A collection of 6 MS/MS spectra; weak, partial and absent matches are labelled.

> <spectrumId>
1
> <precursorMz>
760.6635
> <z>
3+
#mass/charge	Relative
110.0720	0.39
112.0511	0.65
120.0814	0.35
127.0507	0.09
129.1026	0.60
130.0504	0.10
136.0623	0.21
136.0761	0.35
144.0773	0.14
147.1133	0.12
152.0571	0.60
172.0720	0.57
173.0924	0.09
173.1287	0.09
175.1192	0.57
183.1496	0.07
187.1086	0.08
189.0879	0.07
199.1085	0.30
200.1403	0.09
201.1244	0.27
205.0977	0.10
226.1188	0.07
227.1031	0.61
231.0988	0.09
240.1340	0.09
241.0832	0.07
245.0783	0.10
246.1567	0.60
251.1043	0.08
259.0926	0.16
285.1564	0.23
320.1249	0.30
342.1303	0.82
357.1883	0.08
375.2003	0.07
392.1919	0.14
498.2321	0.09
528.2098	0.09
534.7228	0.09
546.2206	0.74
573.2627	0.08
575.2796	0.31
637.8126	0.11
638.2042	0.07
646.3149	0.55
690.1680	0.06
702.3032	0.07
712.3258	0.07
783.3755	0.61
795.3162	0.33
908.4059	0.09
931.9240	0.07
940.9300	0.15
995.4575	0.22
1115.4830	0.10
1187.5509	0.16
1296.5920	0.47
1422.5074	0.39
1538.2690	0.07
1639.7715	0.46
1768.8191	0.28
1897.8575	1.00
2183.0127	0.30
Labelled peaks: 175.12 (y1+), 246.16 (y2+), 375.20 (y3+), 575.28 (y5+), 783.38 (y7+), 392.19 (y7++), 357.19 (y3-H2O+), 110.07 (imm. H)
Candidate: T[Phospho]GSSATEDQALN[Deamidated]QIAHEAEAR
P(correct): 50%
Other candidates: T[Phospho]GSSATEDQALNQ[Deamidated]IAHEAEAR (15%); T[Phospho]GSSATEDQ[Deamidated]ALNQIAHEAEAR (10%)

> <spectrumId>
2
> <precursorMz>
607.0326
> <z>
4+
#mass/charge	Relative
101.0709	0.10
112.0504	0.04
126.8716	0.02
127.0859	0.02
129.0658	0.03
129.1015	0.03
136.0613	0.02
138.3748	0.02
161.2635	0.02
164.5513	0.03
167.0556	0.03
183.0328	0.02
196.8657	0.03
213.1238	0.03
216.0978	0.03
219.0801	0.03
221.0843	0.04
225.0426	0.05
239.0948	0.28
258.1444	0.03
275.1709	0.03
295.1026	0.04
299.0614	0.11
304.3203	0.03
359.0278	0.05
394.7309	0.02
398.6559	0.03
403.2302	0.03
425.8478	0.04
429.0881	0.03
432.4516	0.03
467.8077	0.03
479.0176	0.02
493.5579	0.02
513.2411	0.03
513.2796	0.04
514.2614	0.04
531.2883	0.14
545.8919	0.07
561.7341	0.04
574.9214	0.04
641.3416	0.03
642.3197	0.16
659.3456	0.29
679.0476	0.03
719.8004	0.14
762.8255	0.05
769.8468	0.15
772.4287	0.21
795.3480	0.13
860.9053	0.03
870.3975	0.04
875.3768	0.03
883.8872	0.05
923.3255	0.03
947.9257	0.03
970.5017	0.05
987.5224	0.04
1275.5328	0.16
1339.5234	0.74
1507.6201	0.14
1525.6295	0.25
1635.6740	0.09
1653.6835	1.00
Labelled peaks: 275.17 (y2+), 403.23 (y3+), 531.29 (y4+), 659.35 (y5+), 772.43 (y6+), 987.52 (y8+), 769.85 (y13++), 219.08 (b2+), 1339.52 (b12+), 1525.63 (b14+), 1653.68 (b15+), 129.10 (y1-H2O+), 258.14 (y2-NH3+), 513.28 (y4-H2O+), 514.26 (y4-NH3+), 642.32 (y5-NH3+), 970.50 (y8-NH3+), 870.40 (b8-NH3+), 1275.53 (b12-CH4SO+), 1507.62 (b14-H2O+), 1635.67 (b15-H2O+), 216.10 (internal SQ), 513.24 (internal QQQQ), 101.07 (imm. Q)
Candidate: M[Oxidation]AELQGQLGNQDVSQIQQQQK + a calcium ion in place of two protons (+37.947 Da) (site open)
P(correct): 90%

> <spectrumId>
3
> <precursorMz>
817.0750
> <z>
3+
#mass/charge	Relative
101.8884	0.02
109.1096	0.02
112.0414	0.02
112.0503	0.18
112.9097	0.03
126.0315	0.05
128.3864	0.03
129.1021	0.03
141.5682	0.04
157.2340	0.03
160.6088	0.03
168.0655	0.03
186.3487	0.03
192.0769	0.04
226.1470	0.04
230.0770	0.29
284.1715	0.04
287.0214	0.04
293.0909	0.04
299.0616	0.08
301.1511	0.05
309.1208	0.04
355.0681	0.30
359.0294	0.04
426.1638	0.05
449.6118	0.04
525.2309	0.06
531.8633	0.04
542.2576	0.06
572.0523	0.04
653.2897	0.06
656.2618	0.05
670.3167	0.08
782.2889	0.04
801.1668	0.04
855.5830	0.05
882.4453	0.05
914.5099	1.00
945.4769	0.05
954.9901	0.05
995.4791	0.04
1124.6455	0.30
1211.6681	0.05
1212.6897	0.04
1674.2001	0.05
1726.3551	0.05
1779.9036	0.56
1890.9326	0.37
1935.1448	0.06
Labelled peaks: 284.17 (y2+), 914.51 (y8+), 1124.65 (y10+), 1211.67 (y11+), 1779.90 (y16+), 230.08 (b2+), 542.26 (b5+), 670.32 (b6+), 129.10 (y1-H2O+), 1890.93 (y17-NH3+), 945.48 (y17-H2O++), 426.16 (b4-NH3+), 525.23 (b5-NH3+), 653.29 (b6-NH3+), 301.15 (a3+), 656.26 (internal PNENNS)
Candidate: NN[Deamidated]VNVQPNENNSPIPGYLSLHK
P(correct): 85%
Other candidates: N[Deamidated]NVNVQPNENNSPIPGYLSLHK (5%)
PTMs: deamidation on N2
Molecular formula: C106H165N31O36
Calculated mass: 2448.2034 Da

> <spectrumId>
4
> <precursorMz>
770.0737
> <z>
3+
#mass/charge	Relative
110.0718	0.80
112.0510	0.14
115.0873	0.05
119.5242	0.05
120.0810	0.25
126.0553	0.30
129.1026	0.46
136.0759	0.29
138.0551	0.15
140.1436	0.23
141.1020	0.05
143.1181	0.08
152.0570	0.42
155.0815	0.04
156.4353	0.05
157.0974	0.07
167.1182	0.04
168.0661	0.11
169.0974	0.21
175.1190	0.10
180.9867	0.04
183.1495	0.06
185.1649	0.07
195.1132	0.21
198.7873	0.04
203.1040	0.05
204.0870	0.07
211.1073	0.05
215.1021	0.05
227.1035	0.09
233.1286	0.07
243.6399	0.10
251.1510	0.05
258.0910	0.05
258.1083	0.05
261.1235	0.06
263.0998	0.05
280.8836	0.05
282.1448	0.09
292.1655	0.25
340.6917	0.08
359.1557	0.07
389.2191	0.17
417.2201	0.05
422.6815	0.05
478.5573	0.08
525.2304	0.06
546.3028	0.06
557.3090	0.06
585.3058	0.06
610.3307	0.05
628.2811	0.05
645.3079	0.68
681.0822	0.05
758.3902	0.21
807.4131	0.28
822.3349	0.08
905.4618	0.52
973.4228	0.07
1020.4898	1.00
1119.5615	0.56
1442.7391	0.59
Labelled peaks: 175.12 (y1+), 417.22 (y3+), 645.31 (y5+), 758.39 (y6+), 905.46 (y7+), 1020.49 (y8+), 1119.56 (y9+), 129.10 (b2++), 628.28 (y5-NH3+), 203.10 (internal TT), 215.10 (internal VD), 233.13 (internal PY-CO), 258.11 (internal EQ), 261.12 (internal PY), 359.16 (internal TEQ), 389.22 (internal KPY), 120.08 (imm. F), 136.08 (imm. Y)
Candidate: KKPYLTTEQVVDFINNNQR at M+1
P(correct): 90%
PTMs: none
Molecular formula: C102H163N29O32
Calculated mass: 2306.2019 Da

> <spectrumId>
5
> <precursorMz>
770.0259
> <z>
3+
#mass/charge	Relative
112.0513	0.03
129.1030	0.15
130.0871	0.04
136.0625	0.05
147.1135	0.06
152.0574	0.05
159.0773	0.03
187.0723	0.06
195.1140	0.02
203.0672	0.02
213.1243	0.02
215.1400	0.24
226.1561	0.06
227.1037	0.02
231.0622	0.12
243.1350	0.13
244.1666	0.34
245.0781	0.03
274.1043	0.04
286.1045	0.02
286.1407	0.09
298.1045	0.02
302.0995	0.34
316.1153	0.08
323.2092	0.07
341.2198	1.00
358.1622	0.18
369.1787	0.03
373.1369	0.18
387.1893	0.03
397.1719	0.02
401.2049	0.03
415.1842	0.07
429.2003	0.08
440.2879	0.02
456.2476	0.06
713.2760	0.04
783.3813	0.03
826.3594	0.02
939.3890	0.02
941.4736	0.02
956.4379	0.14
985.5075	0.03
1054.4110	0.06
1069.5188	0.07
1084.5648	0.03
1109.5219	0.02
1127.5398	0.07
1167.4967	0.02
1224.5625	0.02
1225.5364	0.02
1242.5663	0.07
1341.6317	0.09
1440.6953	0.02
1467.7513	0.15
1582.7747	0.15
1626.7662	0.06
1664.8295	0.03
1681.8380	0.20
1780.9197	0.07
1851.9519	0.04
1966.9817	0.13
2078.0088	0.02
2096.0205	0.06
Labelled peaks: 147.11 (y1+), 244.17 (y2+), 341.22 (y3+), 440.29 (y4+), 1084.56 (y10+), 243.14 (b2+), 358.16 (b3+), 429.20 (b4+), 129.10 (y1-H2O+), 130.09 (y1-NH3+), 226.16 (y2-H2O+), 323.21 (y3-H2O+), 1467.75 (y14-H3PO4+), 1582.77 (y15-H3PO4+), 1681.84 (y16-H3PO4+), 1780.92 (y17-H3PO4+), 1851.95 (y18-H3PO4+), 1966.98 (y19-H3PO4+), 2096.02 (y20-H3PO4+), 215.14 (a2+), 401.20 (a4+), 159.08 (internal DA-CO), 187.07 (internal DA), 195.11 (internal PP), 245.08 (internal ED), 286.14 (internal DAV), 298.10 (internal EDA-H2O), 302.10 (internal DGE), 316.12 (internal EDA), 369.18 (internal KEE-H2O), 373.14 (internal EEN), 387.19 (internal KEE), 415.18 (internal EDAV)
Candidate: IEDAVVDGES[Phospho]KKEENGSVPPK at M+1
P(correct): 80%
Other candidates: IEDAVVDGESKKEENGS[Phospho]VPPK at M+1 (5%)

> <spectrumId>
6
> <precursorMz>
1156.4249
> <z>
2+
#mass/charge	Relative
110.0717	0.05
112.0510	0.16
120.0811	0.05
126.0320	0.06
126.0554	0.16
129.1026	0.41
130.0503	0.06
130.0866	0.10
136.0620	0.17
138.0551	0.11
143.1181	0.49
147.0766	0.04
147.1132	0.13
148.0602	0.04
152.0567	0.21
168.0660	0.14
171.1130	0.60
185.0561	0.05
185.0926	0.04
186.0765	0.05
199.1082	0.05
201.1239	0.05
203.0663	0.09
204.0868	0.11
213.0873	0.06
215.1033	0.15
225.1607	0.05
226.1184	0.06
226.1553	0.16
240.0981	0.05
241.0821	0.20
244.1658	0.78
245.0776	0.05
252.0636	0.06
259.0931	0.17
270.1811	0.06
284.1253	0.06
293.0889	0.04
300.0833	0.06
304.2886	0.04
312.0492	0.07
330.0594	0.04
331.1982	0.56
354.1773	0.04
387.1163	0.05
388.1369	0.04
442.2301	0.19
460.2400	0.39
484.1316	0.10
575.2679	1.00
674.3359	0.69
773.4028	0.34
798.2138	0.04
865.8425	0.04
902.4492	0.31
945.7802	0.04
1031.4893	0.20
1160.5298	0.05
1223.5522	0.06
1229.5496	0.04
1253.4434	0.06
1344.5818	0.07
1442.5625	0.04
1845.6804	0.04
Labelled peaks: 147.11 (y1+), 244.17 (y2+), 331.20 (y3+), 460.24 (y4+), 575.27 (y5+), 674.34 (y6+), 773.40 (y7+), 902.45 (y8+), 1031.49 (y9+), 1160.53 (y10+), 1442.56 (y12+), 171.11 (b2+), 270.18 (b3+), 129.10 (y1-H2O+), 130.09 (y1-NH3+), 226.16 (y2-H2O+), 442.23 (y4-H2O+), 1229.55 (y11-H3PO4+), 1344.58 (y12-H3PO4+), 143.12 (a2+), 185.06 (internal DS-H2O), 185.09 (internal SP), 203.07 (internal DS), 215.10 (internal VD), 241.08 (internal EE-H2O), 245.08 (internal DE), 259.09 (internal EE), 388.14 (internal EEE)
Candidate: AVVDS[Phospho]DSDDS[Phospho]EEEVVDESPK at M+1
P(correct): 60%
Other candidates: AVVDSDS[Phospho]DDS[Phospho]EEEVVDESPK at M+1 (35%)

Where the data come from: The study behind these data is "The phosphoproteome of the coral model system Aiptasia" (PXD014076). Sample organism: Exaiptasia diaphana. Phosphoproteomics of the sea anemone Aiptasia comparing aposymbiotic (symbiont-free) and symbiotic anemones. Proteins were subjected to digestion with trypsin. Fragments with a clear isotope pattern were recalculated as singly charged ions.